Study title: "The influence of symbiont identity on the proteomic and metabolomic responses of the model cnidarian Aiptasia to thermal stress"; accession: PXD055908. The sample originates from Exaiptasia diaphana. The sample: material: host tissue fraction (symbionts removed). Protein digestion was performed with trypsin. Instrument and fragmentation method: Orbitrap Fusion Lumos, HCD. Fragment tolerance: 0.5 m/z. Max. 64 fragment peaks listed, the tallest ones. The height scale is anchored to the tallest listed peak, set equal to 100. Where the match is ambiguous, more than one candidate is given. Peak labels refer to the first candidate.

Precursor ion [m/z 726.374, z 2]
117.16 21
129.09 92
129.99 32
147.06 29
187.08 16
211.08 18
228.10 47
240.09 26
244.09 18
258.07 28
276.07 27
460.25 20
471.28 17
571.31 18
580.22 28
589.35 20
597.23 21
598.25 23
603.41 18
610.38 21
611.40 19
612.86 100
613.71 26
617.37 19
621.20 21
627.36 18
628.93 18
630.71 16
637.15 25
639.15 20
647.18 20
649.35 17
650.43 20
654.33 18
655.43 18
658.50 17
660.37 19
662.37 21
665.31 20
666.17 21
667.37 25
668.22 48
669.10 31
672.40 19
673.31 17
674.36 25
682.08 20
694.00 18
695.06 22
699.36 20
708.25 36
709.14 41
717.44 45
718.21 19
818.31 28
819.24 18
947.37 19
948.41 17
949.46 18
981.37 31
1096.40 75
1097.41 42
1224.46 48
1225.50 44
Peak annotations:
m/z 129.09: y1-H2O+
m/z 147.06: y1+
m/z 211.08: b2-NH3+
m/z 228.10: b2+
m/z 258.07: y2-H2O+
m/z 276.07: y2+
m/z 460.25: y4+
m/z 471.28: b4+
m/z 589.35: y5+
m/z 612.86: y10++
m/z 717.44: precursor-H2O++
m/z 818.31: y7+
m/z 819.24: y7+ M+1
m/z 981.37: y8+
m/z 1096.40: y9+
m/z 1097.41: y9+ M+1
m/z 1224.46: y10+
m/z 1225.50: y10+ M+1
Top candidate: VQKDYTQEAIEK 99%
Modified residues: none
Formula: C63H102N16O23
Share of listed intensity explained: 42%
Bond coverage: 8 of 11
Protein: Enoyl-CoA delta isomerase 1, mitochondrial (A0A913X8H1)
Taxon: Exaiptasia diaphana
Order not shown by the fragments: V1-Q2, T6-Q7, A9-I10